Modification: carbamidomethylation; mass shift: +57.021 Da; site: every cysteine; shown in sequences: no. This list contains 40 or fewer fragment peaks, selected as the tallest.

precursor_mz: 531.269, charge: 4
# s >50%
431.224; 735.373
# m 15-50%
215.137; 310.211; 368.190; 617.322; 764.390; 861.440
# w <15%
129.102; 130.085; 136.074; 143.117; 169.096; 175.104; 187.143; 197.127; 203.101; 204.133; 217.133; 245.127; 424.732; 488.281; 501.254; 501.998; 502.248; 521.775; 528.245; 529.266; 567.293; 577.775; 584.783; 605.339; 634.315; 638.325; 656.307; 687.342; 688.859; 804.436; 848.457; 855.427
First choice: VPGIN(deam)GDTYVHIPAGTGSHTK
Confidence in the match: 0.60
Alternatives: none of these (0.40)
Observed mass: 2121.047 Da
Fragment ions: 129.102 is y1-H2O, 130.085 is y1-NH3, 136.074 is imm Y, 197.127 is b2, 368.190 is y3-NH3, 529.266 is y5, 577.775 is b11^2, 634.315 is b12^2, 687.342 is y7, 855.427 is y9

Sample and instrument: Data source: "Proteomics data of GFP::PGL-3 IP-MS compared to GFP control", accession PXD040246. Taxonomy: Caenorhabditis elegans. Sample conditions: material: embryos; treatment: heat stress (26 °C); extract: GFP-Trap immunoprecipitation. The digestion used trypsin. MS2 spectra: HCD, acquired on Orbitrap Exploris 480.